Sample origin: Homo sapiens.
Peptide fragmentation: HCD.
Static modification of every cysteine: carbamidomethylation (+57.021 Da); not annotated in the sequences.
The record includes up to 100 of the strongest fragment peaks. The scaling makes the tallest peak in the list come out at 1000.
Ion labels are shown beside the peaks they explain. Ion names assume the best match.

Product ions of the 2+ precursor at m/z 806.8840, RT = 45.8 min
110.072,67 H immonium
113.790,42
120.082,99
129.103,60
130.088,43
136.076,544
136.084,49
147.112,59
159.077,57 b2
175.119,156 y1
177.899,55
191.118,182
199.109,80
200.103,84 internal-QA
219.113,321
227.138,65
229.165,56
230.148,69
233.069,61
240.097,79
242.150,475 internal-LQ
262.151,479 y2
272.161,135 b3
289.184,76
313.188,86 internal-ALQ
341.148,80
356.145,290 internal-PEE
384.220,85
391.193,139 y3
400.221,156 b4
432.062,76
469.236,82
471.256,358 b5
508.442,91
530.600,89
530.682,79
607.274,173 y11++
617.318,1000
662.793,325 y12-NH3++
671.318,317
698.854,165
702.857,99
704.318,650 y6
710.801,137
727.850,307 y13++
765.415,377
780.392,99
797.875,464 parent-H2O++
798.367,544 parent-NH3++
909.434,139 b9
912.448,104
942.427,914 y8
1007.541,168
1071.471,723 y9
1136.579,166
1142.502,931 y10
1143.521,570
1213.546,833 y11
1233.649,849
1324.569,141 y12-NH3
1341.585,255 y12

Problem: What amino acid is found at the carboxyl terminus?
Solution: R, that is, arginine.

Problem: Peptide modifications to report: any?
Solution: No, nothing to report.

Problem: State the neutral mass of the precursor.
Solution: It is 1611.753 Da, since (m/z − 1.00728) × 2 gives that value.

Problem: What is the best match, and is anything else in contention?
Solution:
1. SALQAAEHTSPEESR	near certain, 99%